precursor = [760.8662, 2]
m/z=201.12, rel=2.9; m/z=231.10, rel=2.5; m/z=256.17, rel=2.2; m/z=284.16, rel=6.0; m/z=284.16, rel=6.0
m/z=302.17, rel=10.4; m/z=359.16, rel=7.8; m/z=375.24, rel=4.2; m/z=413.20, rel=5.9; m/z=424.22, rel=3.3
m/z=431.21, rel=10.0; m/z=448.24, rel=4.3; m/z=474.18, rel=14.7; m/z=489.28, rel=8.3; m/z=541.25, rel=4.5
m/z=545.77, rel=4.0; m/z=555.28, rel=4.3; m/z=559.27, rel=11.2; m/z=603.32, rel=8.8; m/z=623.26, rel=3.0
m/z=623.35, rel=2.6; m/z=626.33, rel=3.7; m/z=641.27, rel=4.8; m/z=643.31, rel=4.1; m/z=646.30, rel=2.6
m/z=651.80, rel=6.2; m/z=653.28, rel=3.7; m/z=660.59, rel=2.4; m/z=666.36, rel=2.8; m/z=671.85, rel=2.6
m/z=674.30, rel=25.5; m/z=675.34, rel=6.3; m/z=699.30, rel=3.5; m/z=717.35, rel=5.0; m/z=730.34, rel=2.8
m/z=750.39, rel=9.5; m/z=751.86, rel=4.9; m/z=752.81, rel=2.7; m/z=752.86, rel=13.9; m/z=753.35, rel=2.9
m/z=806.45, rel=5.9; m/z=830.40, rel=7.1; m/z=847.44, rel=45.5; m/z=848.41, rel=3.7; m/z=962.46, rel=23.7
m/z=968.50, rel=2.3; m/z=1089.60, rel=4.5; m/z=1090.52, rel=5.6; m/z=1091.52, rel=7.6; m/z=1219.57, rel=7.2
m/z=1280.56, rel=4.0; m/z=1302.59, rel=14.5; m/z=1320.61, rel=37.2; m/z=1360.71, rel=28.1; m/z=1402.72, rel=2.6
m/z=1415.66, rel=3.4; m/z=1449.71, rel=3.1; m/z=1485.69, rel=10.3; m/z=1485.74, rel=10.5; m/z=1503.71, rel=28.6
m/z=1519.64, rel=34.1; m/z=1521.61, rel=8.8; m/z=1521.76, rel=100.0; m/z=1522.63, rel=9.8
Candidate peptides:
* SLTEQDPFNNVTR (very high, 99%)
Modified residues: none; Molecular formula: C64H101N19O24; Precursor error: -5.8 ppm; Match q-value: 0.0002; From protein: methylmalonyl-CoA mutase (Amuc_1983, B2UNS8); Position in protein: 326-338; Termini: one end was not made by the enzyme
Assigned peaks:
m/z 201.12: b2
m/z 231.10: int TE
m/z 284.16: b3-H2O
m/z 302.17: b3
m/z 359.16: int TEQ
m/z 375.24: y3
m/z 413.20: b4-H2O
m/z 424.22: y7 2+
m/z 431.21: b4
m/z 474.18: int TEQD
m/z 489.28: y4
m/z 545.77: y9 2+
m/z 559.27: b5
m/z 603.32: y5
m/z 646.30: a6
m/z 651.80: y11-H2O 2+
m/z 674.30: b6
m/z 717.35: y12 2+
m/z 750.39: y6
m/z 751.86: prec-H2O 2+
m/z 753.35: b7-H2O
m/z 830.40: y7-NH3
m/z 847.44: y7
m/z 962.46: y8
m/z 1090.52: y9
m/z 1091.52: y9 M+1
m/z 1219.57: y10
m/z 1302.59: y11-H2O
m/z 1320.61: y11

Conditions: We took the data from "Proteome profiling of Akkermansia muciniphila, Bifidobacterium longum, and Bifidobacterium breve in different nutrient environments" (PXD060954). The sample under study is from Akkermansia muciniphila ATCC BAA-835. The sample: strain: ATCC BAA-835; treatment: monoculture; medium: BHI base medium; material: cell pellet; time: 24 h. Digestion: trypsin. Mass spectrometer: timsTOF Pro.